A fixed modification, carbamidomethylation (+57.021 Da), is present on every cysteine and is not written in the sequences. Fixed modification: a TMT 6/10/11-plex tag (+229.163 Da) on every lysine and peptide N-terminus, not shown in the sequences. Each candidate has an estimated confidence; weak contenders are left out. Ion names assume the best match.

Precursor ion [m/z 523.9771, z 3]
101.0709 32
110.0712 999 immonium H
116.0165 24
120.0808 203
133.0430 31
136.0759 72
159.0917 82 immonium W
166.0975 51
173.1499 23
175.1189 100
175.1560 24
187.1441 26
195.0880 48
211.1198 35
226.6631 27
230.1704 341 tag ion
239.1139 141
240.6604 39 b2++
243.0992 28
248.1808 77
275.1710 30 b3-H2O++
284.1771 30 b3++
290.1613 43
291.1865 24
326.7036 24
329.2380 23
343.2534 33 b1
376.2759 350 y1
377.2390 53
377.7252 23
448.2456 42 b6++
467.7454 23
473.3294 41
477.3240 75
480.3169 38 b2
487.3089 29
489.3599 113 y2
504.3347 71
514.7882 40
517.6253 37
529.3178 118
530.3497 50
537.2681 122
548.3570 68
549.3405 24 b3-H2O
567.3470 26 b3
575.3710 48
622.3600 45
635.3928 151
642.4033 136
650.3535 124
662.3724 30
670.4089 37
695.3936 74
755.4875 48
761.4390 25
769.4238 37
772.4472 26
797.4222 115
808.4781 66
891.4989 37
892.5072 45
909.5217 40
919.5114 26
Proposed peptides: {"LHSVNDWLK": "95%"}
PTMs: only the fixed ones
Precursor error: +0.9 ppm
Bonds covered: 6 of 8
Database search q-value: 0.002

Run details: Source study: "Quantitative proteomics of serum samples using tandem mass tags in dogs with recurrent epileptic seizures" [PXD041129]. The specimen is from Canis lupus. Recorded for this sample: material: serum. Enzyme used for proteolysis: trypsin. Measurements were performed with Q Exactive as the instrument.